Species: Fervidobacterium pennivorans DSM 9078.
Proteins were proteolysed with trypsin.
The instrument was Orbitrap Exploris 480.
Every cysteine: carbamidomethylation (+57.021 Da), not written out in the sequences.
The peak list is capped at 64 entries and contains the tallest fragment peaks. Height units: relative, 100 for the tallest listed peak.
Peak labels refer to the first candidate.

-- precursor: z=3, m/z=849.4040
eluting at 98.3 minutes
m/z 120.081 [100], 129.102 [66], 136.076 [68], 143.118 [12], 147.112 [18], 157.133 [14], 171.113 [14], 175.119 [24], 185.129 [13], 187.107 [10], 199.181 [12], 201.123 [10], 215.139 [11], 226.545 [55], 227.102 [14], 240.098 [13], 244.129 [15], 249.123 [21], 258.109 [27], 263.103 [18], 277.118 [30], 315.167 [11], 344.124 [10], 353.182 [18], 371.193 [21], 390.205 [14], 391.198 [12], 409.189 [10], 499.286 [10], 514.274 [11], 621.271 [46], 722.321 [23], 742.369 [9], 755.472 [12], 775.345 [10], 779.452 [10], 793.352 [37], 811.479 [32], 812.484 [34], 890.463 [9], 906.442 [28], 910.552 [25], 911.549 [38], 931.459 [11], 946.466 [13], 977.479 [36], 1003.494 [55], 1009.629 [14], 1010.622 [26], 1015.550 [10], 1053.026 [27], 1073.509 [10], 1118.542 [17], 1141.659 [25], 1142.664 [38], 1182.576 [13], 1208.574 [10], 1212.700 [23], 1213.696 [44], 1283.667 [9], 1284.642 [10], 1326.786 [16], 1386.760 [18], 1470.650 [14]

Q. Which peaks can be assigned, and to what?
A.
  147.112 y1 +K
  409.189 y3 +MM
  621.271 y5 +PD
  722.321 y6 +T
  793.352 y7 +A
  906.442 y8 +I
  977.479 y9 +A
  315.167 b3 +ADK
  499.286 b5 +IA
  742.369 b7 +NE
  946.466 b9 +GF
  1470.650 b13
  129.102 y1-H2O
  775.345 y7-H2O
  391.198 b8-H2O++
  344.124 internal-PDM
  120.081 imm F

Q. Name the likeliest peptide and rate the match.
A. ADKIANEGFFDFDVAIATPDMMK, 0.99

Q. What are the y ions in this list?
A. y1, y3, y5, y6, y7, y8 and y9.

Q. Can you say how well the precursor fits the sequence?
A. Taking 849.4029 as the calculated m/z, the error equals +1.3 ppm.

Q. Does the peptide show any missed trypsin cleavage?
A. 1 missed: after K3.